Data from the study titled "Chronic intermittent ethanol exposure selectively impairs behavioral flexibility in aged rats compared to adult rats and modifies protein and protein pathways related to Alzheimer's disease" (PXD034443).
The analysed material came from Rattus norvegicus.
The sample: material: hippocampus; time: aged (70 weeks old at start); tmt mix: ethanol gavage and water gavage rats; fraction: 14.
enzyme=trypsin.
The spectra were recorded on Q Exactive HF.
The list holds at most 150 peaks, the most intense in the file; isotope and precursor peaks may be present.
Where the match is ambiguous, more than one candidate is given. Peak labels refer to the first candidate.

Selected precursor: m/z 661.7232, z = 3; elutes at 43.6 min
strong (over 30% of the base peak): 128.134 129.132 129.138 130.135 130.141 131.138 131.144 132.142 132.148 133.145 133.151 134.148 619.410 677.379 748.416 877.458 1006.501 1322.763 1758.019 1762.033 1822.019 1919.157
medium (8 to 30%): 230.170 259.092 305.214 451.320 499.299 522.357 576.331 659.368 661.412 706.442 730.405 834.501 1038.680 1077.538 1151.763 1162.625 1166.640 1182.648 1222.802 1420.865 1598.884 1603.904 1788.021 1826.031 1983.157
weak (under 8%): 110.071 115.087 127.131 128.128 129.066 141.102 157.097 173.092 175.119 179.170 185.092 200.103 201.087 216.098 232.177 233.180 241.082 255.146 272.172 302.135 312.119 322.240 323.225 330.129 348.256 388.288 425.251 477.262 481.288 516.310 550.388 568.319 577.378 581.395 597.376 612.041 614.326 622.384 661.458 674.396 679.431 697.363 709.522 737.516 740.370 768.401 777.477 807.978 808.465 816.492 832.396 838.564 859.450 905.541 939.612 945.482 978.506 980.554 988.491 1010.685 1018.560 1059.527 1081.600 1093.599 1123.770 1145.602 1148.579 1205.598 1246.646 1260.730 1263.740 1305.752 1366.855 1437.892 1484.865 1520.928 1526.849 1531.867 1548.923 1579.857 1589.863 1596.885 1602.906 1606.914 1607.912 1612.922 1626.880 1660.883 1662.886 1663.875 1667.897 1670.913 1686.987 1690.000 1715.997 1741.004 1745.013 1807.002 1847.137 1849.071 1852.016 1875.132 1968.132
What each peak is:
y1 +R 175.119
y2 +P 272.172
y4 +QV 499.299
y5 +D 614.326
y7 +AM[Oxidation] 832.396
y8 +L 945.482
y10 +TV 1145.602
y11 +T 1246.646
b1 +[TMTpro]-K[TMTpro] 737.516
b2 +T 838.564
b3 +T 939.612
b4 +V 1038.680
b5 +L 1151.763
b6 +A 1222.802
b8 +M[Oxidation]D 1484.865
b9 +Q 1612.922
y2-NH3 255.146
y4-H2O 481.288
y6-CH4SO 697.363
y7-CH4SO 768.401
y9-CH4SO 980.554
y10-CH4SO 1081.600
y11-CH4SO 1182.648
b8-CH4SO 1420.865
b9-CH4SO 1548.923
a1 709.522
a4 1010.685
a5 1123.770
precursor 1983.157
whole tag 305.214
reporter 127.131
reporter 128.128
reporter 128.134
reporter 129.132
reporter 129.138
reporter 130.135
reporter 130.141
reporter 131.138
reporter 131.144
reporter 132.142
reporter 132.148
reporter 133.145
reporter 133.151
reporter 134.148
Sequences that fit: {"[TMTpro]-K[TMTpro]TTVLAM[Oxidation]DQVPR": "highly likely"}
Molecular formula: C74[13C]14H153N19[15N]4O25S
Monoisotopic mass: 1982.1480 Da
Precursor mass error: -0.1 ppm
Matched intensity: 50%
Bonds covered: 11 of 11
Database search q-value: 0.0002
From protein: proton-translocating NAD(P)(+) transhydrogenase (Nnt, A0A8I6A0P0)
Location: 226-237
Organism: Rattus norvegicus
Observed mass: 1982.148 Da
Stretches of unproven order: none
Probable co-eluting peptide: [TMTpro]-GDVTAEEAAGASPAK[TMTpro] (3+, m/z 661.36): y1 451.320, b2 477.262, y2 522.357, b3 576.331, y3 619.410, b4 677.379, y4 706.442, b5 748.416, y5 777.477, y6 834.501, b6 877.458, y7 905.541, b7 1006.501, b8 1077.538, b9 1148.579, b10 1205.598